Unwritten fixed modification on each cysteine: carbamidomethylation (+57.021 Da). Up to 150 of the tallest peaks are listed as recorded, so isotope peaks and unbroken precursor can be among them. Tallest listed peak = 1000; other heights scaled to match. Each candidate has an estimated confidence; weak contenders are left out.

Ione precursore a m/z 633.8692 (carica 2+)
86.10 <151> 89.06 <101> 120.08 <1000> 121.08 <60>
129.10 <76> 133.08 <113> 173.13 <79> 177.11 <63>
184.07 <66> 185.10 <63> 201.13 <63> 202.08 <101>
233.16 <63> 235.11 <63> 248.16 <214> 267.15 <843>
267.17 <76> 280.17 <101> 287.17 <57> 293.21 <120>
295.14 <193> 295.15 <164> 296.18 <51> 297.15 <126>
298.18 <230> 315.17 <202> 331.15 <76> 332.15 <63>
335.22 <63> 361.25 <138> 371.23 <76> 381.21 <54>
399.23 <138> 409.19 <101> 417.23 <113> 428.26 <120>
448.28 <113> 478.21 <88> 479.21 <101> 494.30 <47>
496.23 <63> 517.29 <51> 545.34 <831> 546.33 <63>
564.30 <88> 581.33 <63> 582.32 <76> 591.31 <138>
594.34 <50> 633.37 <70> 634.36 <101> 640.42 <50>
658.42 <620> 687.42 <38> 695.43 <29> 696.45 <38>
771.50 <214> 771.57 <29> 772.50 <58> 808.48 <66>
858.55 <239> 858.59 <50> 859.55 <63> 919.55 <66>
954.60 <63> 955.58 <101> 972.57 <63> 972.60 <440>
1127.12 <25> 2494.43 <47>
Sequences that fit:
#1 FFNSIIPSITK: very high, 99%
Elemental formula: C61H95N13O16
Calculated mass: 1265.7020 Da
Explained intensity: 72%
Bond coverage: 8 of 10
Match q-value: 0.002
Organism: Schistosoma haematobium
Observed mass: 1265.724 Da
Peak annotations: 248.16 -> y2, 361.25 -> y3, 448.28 -> y4, 545.34 -> y5, 658.42 -> y6, 771.50 -> y7, 858.55 -> y8, 972.57 -> y9, 295.14 -> b2, 409.19 -> b3, 496.23 -> b4, 129.10 -> y1-18, 640.42 -> y6-18, 954.60 -> y9-18, 955.58 -> y9-17, 478.21 -> b4-18, 479.21 -> b4-17, 591.31 -> b5-18, 267.15 -> a2, 381.21 -> a3, 173.13 -> internal SI-28, 184.07 -> internal NS-18, 185.10 -> internal PS, 201.13 -> internal SI, 202.08 -> internal NS, 280.17 -> internal IPS-18, 297.15 -> internal NSI-18, 298.18 -> internal IPS, 315.17 -> internal NSI, 399.23 -> internal PSIT, 428.26 -> internal NSII, 86.10 -> imm. L/I, 120.08 -> imm. F, 121.08 -> imm. F M+1, 772.50 -> y7 M+1, 859.55 -> y8 M+1

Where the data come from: The sample under study is from Schistosoma haematobium. Sample details: run type: fraction series; strain: Egyptian strain; extract: OFFGEL fraction, trypsin digest; fraction: 22. For digestion, trypsin was used. Spectrometer: TripleTOF 5600.